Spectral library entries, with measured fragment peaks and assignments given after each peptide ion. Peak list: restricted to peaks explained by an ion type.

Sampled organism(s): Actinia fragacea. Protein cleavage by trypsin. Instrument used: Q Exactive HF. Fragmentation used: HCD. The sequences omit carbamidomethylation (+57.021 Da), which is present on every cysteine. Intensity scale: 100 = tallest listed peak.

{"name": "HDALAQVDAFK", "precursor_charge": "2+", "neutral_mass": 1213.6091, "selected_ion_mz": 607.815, "mz": [101.071, 110.072, 120.081, 129.103, 130.087, 147.113, 253.093, 294.182, 306.120, 324.131, 365.218, 437.214, 480.246, 508.251, 579.316, 636.309, 778.411, 850.404, 921.444, 962.530, 1077.555], "intensity": [12, 100, 35, 46, 15, 36, 46, 15, 9, 16, 13, 15, 12, 12, 8, 16, 14, 14, 12, 20, 22], "ann": ["imm. Q", "imm. H", "imm. F", "y1-H2O", "y1-NH3", "y1", "b2", "y2", "b3-H2O", "b3", "y3", "b4", "y4", "b5", "y5", "b6", "y7", "b8", "b9", "y9", "y10"]}
Confidence: firm, 99%

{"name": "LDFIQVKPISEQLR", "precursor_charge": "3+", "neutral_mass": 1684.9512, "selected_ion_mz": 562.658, "mz": [101.071, 102.055, 120.080, 175.118, 183.148, 200.139, 201.122, 211.143, 228.133, 229.118, 235.107, 242.149, 263.102, 376.185, 389.216, 590.343, 590.838, 632.332, 786.933, 842.469, 970.563, 1069.630, 1197.687], "intensity": [9, 8, 100, 18, 9, 10, 24, 7, 6, 21, 11, 15, 12, 15, 13, 10, 14, 15, 6, 85, 21, 14, 7], "ann": ["imm. Q", "imm. E", "imm. F", "y1", "int(PI-CO)", "int(QV-CO)", "a2", "int(PI)", "int(QV)", "b2", "int(DF-CO)", "int(IQ)", "int(DF)", "b3", "int(FIQ)", "y10-H2O^2+", "y10-NH3^2+", "y5", "y13^2+", "y7", "y8", "y9", "y10"]}
Confidence: firm, 99%

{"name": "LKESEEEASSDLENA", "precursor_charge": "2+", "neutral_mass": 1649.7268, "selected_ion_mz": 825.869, "mz": [102.055, 187.072, 204.098, 290.098, 594.256, 603.262, 716.344, 845.390, 916.425, 1003.462, 1205.514, 1318.600, 1447.638], "intensity": [33, 59, 99, 22, 25, 41, 20, 33, 34, 22, 100, 32, 46], "ann": ["imm. E", "y2-NH3", "y2", "int(SSD)", "b11-H2O^2+", "b11^2+", "b6", "b7", "b8", "b9", "b11", "b12", "b13"]}
Confidence: firm, 99%

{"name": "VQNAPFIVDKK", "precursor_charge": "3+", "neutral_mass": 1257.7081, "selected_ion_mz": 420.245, "mz": [120.081, 129.103, 130.087, 147.113, 228.134, 275.208, 390.235, 413.214, 423.758, 489.303, 572.311, 602.387, 749.456, 846.509], "intensity": [100, 58, 14, 30, 15, 32, 15, 20, 17, 29, 12, 19, 11, 20], "ann": ["imm. F", "y1-H2O", "y1-NH3", "y1", "b2", "y2", "y3", "b4", "y7^2+", "y4", "int(PFIVD)", "y5", "y6", "y7"]}
Confidence: firm, 99%